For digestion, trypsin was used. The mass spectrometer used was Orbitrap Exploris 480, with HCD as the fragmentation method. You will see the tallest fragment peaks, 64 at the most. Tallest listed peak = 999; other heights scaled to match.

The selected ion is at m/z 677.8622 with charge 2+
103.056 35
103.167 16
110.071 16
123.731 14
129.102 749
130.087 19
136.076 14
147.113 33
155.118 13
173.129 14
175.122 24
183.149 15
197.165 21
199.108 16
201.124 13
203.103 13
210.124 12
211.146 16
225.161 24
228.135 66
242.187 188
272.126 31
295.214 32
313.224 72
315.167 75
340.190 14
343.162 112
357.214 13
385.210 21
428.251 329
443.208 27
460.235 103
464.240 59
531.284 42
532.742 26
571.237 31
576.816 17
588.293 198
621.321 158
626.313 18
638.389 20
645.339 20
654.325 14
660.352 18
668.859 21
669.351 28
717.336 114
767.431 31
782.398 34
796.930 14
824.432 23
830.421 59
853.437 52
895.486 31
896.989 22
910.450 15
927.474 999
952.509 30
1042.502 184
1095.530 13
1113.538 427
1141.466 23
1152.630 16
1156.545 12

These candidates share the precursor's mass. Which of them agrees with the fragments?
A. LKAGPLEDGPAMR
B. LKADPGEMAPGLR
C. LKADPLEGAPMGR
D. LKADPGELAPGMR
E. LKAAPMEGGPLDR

C (LKADPLEGAPMGR). The b and y ion matches total 6 for A, 10 for B, 15 for C, 12 for D and 7 for E.

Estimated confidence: almost certain
Interpreted peaks:
- 183.149: PL-CO internal
- 211.146: PL internal
- 225.161: b2-NH3
- 242.187: b2
- 295.214: b3-H2O
- 313.224: b3
- 315.167: KAD internal
- 340.190: PLE internal
- 428.251: b4
- 443.208: y4-NH3
- 460.235: y4
- 464.240: y9^2
- 588.293: y6
- 621.321: y12^2
- 638.389: b6
- 668.859: p-H2O^2
- 669.351: p-NH3^2
- 717.336: y7
- 767.431: b7
- 830.421: y8
- 895.486: b9
- 910.450: y9-NH3
- 927.474: y9
- 1042.502: y10
- 1095.530: y11-H2O
- 1113.538: y11